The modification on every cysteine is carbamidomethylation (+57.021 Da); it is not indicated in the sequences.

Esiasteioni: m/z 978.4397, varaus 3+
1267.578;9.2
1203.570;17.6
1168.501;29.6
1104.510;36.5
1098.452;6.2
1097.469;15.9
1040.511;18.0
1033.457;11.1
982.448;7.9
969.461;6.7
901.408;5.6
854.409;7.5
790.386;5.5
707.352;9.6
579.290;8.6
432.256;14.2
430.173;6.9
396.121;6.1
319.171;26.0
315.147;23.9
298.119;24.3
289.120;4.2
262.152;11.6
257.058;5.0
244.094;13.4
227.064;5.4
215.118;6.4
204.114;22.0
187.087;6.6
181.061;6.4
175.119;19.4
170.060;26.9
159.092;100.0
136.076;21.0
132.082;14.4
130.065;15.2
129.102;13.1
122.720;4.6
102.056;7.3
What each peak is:
mz,ion
102.056,E immonium
136.076,Y immonium
159.092,W immonium
175.119,y1
244.094,internal QD
262.152,y2
298.119,b2-NH3
315.147,b2
319.171,y3
430.173,b3
432.256,y4
579.290,y5
707.352,y6
790.386,y7-CH4SO
982.448,y8
1097.469,y9
1104.510,y10-CH4SO
1168.501,y10
1267.578,y11
Leading candidate: WQDQSGQDKYSTEIVADQM[Oxidation]QM[Oxidation]LGSR - 99%
Elemental formula: C121H189N35O46S2; Precursor mass error: +0.2 ppm; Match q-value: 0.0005; Neutral mass: 2932.297 Da; Order not fixed by the main ion series: W1-Q2, Q4-I14, Q18-M19

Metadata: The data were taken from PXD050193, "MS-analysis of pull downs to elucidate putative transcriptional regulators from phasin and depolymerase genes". Source organism: Cupriavidus necator H16. Experimental condition: strain: Re2058/pCB113 (derived from H16); material: promoter pull-down eluate from crude protein extract; medium: mineral salts medium with canola oil and urea; treatment: promoter DNA pull-down. Peptides were generated by digestion with trypsin. The mass spectrometer used for acquisition was Q Exactive HF. Charge deconvolution was applied to those fragments whose charge was readable.